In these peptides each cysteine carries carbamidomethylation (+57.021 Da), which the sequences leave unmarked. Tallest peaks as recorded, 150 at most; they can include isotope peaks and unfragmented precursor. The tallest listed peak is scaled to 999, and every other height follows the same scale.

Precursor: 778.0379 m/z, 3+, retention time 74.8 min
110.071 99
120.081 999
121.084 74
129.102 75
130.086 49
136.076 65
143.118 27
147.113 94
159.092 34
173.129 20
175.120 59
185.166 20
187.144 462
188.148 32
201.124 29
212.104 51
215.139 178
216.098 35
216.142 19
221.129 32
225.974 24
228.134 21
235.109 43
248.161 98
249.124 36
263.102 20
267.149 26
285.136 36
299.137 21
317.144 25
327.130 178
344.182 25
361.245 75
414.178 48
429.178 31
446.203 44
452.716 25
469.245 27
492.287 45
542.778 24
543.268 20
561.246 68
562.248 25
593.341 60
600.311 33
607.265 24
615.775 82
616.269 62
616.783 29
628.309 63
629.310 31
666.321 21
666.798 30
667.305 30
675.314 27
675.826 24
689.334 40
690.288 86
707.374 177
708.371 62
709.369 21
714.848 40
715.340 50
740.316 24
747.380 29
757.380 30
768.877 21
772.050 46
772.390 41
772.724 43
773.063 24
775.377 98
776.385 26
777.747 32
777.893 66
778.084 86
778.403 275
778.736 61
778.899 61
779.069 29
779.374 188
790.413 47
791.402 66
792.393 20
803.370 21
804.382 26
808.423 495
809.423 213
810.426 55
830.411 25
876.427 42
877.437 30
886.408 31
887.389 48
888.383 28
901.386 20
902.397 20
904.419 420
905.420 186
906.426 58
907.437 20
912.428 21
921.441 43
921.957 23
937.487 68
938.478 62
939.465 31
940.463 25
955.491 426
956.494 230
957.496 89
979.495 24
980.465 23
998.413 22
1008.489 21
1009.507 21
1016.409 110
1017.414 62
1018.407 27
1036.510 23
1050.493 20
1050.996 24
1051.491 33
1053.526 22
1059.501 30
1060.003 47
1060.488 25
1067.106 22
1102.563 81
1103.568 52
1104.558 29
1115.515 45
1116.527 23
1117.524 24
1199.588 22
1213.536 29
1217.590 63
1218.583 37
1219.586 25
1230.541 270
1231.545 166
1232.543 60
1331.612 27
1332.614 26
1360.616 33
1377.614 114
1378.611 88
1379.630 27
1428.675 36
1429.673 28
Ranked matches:
1) TLEFHFEPNDFFTNTMLTK | firm, 99%
Modified residues: none; Formula: C108H154N24O32S; Matched intensity: 74%; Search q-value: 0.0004; Residues whose order the peaks leave open: T1-L2
Fragment annotation:
110.071,imm(H)
120.081,imm(F)
121.084,imm(F) M+1
129.102,y(1)-H2O
130.086,y(1)-NH3
147.113,y(1)
187.144,a(2)
188.148,a(2) M+1
212.104,int PN
215.139,b(2)
216.098,int TN
216.142,b(2) M+1
221.129,int FT-CO
235.109,int DF-CO
248.161,y(2)
249.124,int FT
263.102,int DF
285.136,int FH
299.137,int TNT-H2O
317.144,int TNT
327.130,int PND
344.182,b(3)
361.245,y(3)
414.178,int EFH
452.716,b(7)++
469.245,y(8)-H2O++
492.287,y(4)
542.778,y(9)-H2O++
543.268,y(9)-NH3++
561.246,int EFHF
562.248,int EFHF M+1
593.341,y(5)
600.311,a(5)
607.265,b(10)-NH3++
615.775,b(10)++
628.309,b(5)
629.310,b(5) M+1
666.321,y(11)++
707.374,y(6)
708.371,y(6) M+1
709.369,y(6) M+2
714.848,y(12)++
747.380,a(6)
775.377,b(6)
776.385,b(6) M+1
790.413,y(7)-H2O
791.402,y(7)-NH3
808.423,y(7)
809.423,y(7) M+1
810.426,y(7) M+2
876.427,a(7)
877.437,a(7) M+1
886.408,b(7)-H2O
904.419,b(7)
905.420,b(7) M+1
906.426,b(7) M+2
907.437,b(7) M+3
912.428,y(15)-H2O++
921.441,y(15)++
937.487,y(8)-H2O
938.478,y(8)-NH3
955.491,y(8)
956.494,y(8) M+1
957.496,y(8) M+2
1050.493,y(17)-H2O++
1050.996,y(17)-H2O++ M+1
1051.491,y(17)-H2O++ M+2
1059.501,y(17)++
1060.003,y(17)++ M+1
1102.563,y(9)
1103.568,y(9) M+1
1115.515,b(9)
1116.527,b(9) M+1
1117.524,b(9) M+2
1199.588,y(10)-H2O
1217.590,y(10)
1218.583,y(10) M+1
1219.586,y(10) M+2
1230.541,b(10)
1231.545,b(10) M+1
1232.543,b(10) M+2
1377.614,b(11)
1378.611,b(11) M+1
1428.675,y(12)
1429.673,y(12) M+1

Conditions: The specimen is from Scophthalmus maximus. Experimental condition: material: liver lipid droplets; time: 48 hours post-injection; treatment: PBS injection (control). Protein digestion was performed with trypsin. Spectra were acquired by HCD fragmentation; the instrument was Q Exactive HF.